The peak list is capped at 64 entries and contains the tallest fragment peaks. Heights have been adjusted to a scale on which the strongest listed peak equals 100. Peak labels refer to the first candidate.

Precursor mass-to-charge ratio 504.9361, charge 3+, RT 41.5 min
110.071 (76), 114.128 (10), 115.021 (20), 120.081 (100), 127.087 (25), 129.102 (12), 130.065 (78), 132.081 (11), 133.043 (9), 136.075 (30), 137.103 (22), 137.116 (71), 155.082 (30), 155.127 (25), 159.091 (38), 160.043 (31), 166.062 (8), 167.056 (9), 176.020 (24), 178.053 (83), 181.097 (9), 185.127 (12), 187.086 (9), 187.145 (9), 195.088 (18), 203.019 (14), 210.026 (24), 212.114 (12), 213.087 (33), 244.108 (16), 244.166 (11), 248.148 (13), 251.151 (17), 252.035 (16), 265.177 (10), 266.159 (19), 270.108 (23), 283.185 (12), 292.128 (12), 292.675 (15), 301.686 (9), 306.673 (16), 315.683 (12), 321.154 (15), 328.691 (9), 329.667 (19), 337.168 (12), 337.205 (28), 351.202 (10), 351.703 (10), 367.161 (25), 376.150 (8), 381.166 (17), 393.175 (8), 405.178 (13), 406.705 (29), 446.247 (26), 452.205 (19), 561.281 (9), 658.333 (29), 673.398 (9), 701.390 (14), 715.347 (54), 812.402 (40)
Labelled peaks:
m/z 155.127: y(1)
m/z 283.185: y(2)
m/z 446.247: y(3)
m/z 561.281: y(4)
m/z 658.333: y(5)
m/z 329.667: y(5)^2
m/z 715.347: y(6)
m/z 812.402: y(7)
m/z 406.705: y(7)^2
m/z 315.683: b(5)^2
m/z 701.390: b(6)
m/z 351.202: b(6)^2
m/z 137.116: y(1)-H2O
m/z 265.177: y(2)-H2O
m/z 266.159: y(2)-NH3
m/z 321.154: y(5)-NH3^2
m/z 185.127: b(3)-H2O^2
m/z 306.673: b(5)-H2O^2
m/z 673.398: a(6)
m/z 270.108: internal GPD
m/z 367.161: internal PGPD
m/z 376.150: internal PDY
m/z 381.166: internal HGW
m/z 452.205: internal HGWA
m/z 110.071: imm H
m/z 136.075: imm Y
m/z 159.091: imm W
Top hit: K[+8.0142]LHGWAPGPDYQK[+8.0142] (0.99)
Chemical formula: C58[13C]12H101N15[15N]4O18 | Mass error: +0.6 ppm | Intensity explained: 46% | Species: Homo sapiens | Order not fixed by the main ion series: K1-W5

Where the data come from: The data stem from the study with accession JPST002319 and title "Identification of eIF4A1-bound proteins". Organism: Homo sapiens. The study identifies proteins bound to the translation initiation factor eIF4A1 in HEK293 cells. Lysates from unlabelled naive cells and heavy-labelled cells expressing SBP-tagged eIF4A1 were subjected to streptavidin pulldown and pooled for a single SILAC LC-MS/MS analysis. Sample conditions: strain: HEK293; material: cells; extract: streptavidin pulldown; silac mix: light naive cells vs heavy SBP-tagged eIF4A1-expressing cells. Proteolysis: trypsin. The instrument used was Q Exactive.